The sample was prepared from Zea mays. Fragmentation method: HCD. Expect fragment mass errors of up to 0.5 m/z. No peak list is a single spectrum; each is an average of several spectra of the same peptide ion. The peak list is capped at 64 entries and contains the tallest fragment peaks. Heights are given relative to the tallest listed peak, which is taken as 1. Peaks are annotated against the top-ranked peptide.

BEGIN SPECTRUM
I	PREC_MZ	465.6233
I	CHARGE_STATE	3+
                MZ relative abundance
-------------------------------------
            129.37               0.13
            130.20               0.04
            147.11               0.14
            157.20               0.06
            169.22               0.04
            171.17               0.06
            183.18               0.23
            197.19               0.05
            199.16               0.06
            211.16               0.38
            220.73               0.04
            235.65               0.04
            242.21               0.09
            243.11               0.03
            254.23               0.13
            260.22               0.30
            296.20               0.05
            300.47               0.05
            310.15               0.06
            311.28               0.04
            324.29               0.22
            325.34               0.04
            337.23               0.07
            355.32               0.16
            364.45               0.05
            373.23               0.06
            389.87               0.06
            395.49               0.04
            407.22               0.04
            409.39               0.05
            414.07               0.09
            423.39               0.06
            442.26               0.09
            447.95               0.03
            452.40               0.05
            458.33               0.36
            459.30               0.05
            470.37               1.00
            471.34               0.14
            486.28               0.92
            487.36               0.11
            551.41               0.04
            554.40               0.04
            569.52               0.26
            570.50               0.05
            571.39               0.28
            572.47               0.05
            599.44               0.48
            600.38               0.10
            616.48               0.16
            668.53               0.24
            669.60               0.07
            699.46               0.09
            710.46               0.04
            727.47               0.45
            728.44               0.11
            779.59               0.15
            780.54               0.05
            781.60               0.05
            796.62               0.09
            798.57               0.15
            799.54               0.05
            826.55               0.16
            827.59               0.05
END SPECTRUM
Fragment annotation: {"147.11": "y1", "242.21": "y2-H2O", "254.23": "b2", "260.22": "y2", "337.23": "b3-H2O", "364.45": "b6 2+", "414.07": "b7 2+", "452.40": "y4-H2O", "458.33": "a4", "470.37": "y4", "471.34": "y4 13C", "486.28": "b4", "487.36": "b4 13C", "569.52": "y5", "570.50": "y5 13C", "571.39": "y10 2+ or a5", "599.44": "b5", "600.38": "b5 13C", "668.53": "y6", "669.60": "y6 13C", "710.46": "b6-NH3", "727.47": "b6", "728.44": "b6 13C", "779.59": "y7-NH3", "780.54": "y7-NH3 13C", "796.62": "y7", "826.55": "b7", "827.59": "b7 13C"}
Suggested sequence: RPTMLQVVPLLK
Certainty: 0.99
Could also be: n/a
Modified residues: none | Cleavages seen: 8 of 11 | Order not shown by the fragments: R1-P2, T3-M4, P9-L10